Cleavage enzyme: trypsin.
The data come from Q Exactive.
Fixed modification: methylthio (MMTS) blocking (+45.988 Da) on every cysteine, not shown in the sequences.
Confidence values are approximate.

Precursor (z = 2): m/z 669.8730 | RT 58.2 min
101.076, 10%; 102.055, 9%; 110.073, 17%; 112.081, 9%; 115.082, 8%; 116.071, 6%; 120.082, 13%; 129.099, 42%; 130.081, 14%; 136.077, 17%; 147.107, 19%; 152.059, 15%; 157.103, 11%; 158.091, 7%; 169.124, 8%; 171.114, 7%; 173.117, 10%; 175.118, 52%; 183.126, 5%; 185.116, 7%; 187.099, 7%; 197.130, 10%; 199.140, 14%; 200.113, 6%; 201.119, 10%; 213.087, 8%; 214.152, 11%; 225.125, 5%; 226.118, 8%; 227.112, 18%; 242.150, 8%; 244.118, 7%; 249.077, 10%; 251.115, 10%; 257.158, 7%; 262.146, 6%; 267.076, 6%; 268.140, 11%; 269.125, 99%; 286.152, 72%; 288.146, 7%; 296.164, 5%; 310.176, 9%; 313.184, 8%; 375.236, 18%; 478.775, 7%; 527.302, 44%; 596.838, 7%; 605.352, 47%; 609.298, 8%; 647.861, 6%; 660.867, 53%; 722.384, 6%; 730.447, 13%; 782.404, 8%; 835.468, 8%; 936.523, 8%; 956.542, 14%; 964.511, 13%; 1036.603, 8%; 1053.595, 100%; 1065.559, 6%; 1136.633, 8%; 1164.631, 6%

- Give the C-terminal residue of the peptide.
  R (arginine).

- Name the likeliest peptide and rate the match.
  ERPPELLETVR (firm, 99%)

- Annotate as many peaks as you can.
  102.055 -> a1 | 158.091 -> y1-NH3 | 175.118 -> y1 | 268.140 -> b2-H2O | 269.125 -> b2-NH3 | 286.152 -> b2 | 375.236 -> y3 | 478.775 -> y8++ | 527.302 -> y9++ | 596.838 -> y10-NH3++ | 605.352 -> y10++ | 609.298 -> b5 | 660.867 -> parent-H2O++ | 722.384 -> b6 | 730.447 -> y6 | 835.468 -> b7 | 936.523 -> a8 | 956.542 -> y8 | 964.511 -> b8 | 1053.595 -> y9 | 1065.559 -> b9 | 1136.633 -> a10 | 1164.631 -> b10

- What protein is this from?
  Aldo-keto reductase (LOC102580291, M1ABN2), residues 130 to 140; number of other genes with the same peptide: 1.

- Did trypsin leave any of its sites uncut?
  No missed sites.

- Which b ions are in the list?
  b2, b5, b6, b7, b8, b9 and b10.

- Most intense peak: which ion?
  That's y9 at m/z 1053.595, in other words the last 9 residues (PPELLETVR), charge 1+.